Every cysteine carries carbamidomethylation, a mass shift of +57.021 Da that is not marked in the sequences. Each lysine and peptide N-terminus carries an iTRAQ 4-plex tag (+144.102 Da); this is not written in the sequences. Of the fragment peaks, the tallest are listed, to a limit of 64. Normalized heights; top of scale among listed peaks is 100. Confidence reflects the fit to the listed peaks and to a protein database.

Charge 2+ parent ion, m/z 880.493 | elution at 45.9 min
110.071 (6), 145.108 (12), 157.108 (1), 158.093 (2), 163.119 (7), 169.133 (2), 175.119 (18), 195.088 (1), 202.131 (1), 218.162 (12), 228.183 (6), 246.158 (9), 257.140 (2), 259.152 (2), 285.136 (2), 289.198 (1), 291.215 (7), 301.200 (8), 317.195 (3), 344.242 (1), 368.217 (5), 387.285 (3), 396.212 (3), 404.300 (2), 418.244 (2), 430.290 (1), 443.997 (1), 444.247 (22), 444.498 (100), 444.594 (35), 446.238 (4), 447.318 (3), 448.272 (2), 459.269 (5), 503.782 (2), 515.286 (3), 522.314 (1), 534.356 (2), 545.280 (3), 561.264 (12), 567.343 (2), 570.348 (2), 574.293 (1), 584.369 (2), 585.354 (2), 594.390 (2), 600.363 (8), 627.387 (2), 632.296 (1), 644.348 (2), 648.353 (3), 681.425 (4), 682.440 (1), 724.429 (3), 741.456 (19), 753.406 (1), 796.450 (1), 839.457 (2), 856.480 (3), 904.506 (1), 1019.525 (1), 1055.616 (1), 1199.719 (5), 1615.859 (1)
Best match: TAEDAKDFFKR
Assignment confidence: confident
Formula: C71[13C]9H126N19[15N]3O22; Intensity explained: 35%; Bond coverage: 9 of 10; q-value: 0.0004; Species: Homo sapiens; Observed mass: 1758.971 Da
Identified fragments: intact tag 145.108 | y1-H2O 157.108 | y1-NH3 158.093 | y1 175.119 | a1 218.162 | b1 246.158 | a2 289.198 | b2 317.195 | a3 418.244 | y2-NH3 430.290 | b3 446.238 | y2 447.318 | int(DAK) 459.269 | b4 561.264 | int(FFK) 567.343 | int(DAKD) 574.293 | y3 594.390 | y7^2 600.363 | y4-NH3 724.429 | y4 741.456 | y5-NH3 839.457 | y5 856.480 | b6 904.506 | b7 1019.525 | y7 1199.719

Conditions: Sampled organism(s): Homo sapiens. The digesting enzyme was trypsin. The peptides were measured on LTQ Orbitrap Velos.